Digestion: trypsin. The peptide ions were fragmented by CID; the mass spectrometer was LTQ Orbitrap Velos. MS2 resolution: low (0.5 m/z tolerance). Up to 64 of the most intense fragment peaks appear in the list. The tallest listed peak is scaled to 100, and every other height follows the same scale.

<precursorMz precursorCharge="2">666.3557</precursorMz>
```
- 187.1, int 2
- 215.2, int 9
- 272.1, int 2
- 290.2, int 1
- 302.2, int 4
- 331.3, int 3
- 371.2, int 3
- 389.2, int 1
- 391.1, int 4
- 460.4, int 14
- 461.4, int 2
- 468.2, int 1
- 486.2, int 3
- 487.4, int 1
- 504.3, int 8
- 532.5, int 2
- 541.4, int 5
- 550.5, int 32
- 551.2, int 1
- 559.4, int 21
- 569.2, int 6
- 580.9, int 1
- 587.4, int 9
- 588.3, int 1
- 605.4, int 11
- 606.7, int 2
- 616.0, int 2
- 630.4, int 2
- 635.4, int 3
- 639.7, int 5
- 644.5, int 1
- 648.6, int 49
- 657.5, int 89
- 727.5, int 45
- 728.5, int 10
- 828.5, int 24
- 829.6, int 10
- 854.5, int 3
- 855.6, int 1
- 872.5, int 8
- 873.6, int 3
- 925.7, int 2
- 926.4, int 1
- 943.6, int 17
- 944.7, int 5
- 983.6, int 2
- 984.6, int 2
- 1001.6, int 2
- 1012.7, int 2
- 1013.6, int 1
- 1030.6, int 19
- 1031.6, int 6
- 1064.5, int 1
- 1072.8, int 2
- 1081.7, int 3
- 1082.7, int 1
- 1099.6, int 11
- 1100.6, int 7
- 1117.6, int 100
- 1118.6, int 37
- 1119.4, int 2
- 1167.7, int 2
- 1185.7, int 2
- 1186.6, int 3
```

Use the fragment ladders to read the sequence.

The 2+ precursor ion, m/z 666.3557, has neutral mass 1330.697 Da.

y ladder, starting at 19.018 for water plus a proton, read from the C-terminus:
y? 331.3: +312.3 = tentatively R + R
y? 460.4: +129.1 = E
y? 559.4: +99.0 = V
y? 630.4: +71.0 = A
y? 727.5: +97.1 = P
y? 828.5: +101.0 = T
y? 943.6: +115.1 = D
y? 1030.6: +87.0 = S
y? 1117.6: +87.0 = S
From the last y ion to the whole peptide (MH+): 214.1 = maybe D + V, or L/I + T; order not shown

b series, N-terminal residue first, counted from a proton (1.007):
b2 215.2: +214.2 = maybe D + V, or L/I + T; order not shown
b3 302.2: +87.0 = S
b5 504.3: +202.1 = maybe A + M, or D + S, or T + T; order not shown
b6 605.4: +101.1 = T
b? 872.5: +267.1 = a stretch of undetermined residues
b? 1001.6: +129.1 = E
b? 1185.7: +184.1 = maybe A + L/I, or P + S; order not shown
(MH+ - H2O) less the final b ion: 128.0 = K/Q

Together the steps give [gap 214.2]SSDTPAVE[gap 184.1](K/Q), with each open stretch written as its mass.

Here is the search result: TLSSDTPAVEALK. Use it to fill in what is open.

TL accounts for the 214.2 gap (calc. 214.132).
AL accounts for the 184.1 gap (calc. 184.121).
Whole peptide: calculated 1330.698 Da, measured 1330.697.

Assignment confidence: 0.99
Identified fragments:
1117.6  y11
657.5  precursor-H2O²⁺
727.5  y7
1118.6  y11 13C
550.5  y11-H2O²⁺
828.5  y8
559.4  y5
1030.6  y10
943.6  y9
460.4  y4
605.4  b6
1099.6  y11-H2O
829.6  y8 13C
728.5  y7 13C
215.2  b2
587.4  b6-H2O
872.5  b9
504.3  b5
1031.6  y10 13C
541.4  y5-H2O
944.7  y9 13C
302.2  b3
854.5  b9-H2O
371.2  b4-H2O
486.2  b5-H2O
873.6  b9 13C
331.3  y3
616.0  y12²⁺
1012.7  y10-H2O
1001.6  b10
1185.7  b12
630.4  y6
187.1  a2
461.4  y4 13C
588.3  b6-H2O 13C
855.6  b9-H2O 13C
487.4  b5-H2O 13C